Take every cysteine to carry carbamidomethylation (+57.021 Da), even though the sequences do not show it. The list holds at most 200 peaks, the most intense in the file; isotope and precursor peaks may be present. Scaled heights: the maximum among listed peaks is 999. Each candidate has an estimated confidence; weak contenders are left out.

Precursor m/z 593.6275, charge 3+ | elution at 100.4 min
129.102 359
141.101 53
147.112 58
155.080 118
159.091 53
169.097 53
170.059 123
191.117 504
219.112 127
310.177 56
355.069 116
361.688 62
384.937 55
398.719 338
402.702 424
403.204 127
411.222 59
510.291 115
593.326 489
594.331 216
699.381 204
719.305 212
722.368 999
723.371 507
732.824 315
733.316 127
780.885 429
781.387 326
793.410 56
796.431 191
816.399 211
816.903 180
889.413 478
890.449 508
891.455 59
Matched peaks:
y1 +K: 147.11
y2 +Y: 310.18
y3 +T: 411.22
y4 +V: 510.29
y6 +PD: 722.37
y6^2: 361.69
y7 +A: 793.41
y8 +P: 890.45
y14^2: 780.89
y15^2 +A: 816.40
b2 +FA: 219.11
b6: 719.31
b8 +IG: 889.41
y1-H2O: 129.10
a2: 191.12
int PA-CO: 141.10
int GP: 155.08
int PA: 169.10
y6 isotope: 723.37
y14^2 isotope: 781.39
y15^2 isotope: 816.90
y8 isotope: 891.46
Proposed peptide: FADDRNIGPAPDVTYK, secure
PTMs: none; Precursor mass error: -1.6 ppm; Bonds covered: 10 of 15; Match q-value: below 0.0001; Source protein: FAD-dependent protein C-terminal domain-containing protein (PP_1134, Q88NS1); Location: 72-87; Precursor neutral mass: 1777.861 Da; Residues the ladder does not order: D3-N6, I7-G8, P11-D12

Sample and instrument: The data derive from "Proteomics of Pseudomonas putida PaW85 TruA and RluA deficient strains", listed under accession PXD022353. The origin of the sample is Pseudomonas putida KT2440. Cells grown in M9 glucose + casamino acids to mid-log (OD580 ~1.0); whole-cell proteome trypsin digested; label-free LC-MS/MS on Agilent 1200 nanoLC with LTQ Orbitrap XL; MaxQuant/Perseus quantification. Conditions of this sample: strain: PaW85 (KT2440 isogenic); material: whole cells; genotype: rluA deletion; medium: M9 glucose + casamino acids; time: mid-log phase. Proteins were proteolysed with trypsin. These spectra were measured on LTQ Orbitrap XL.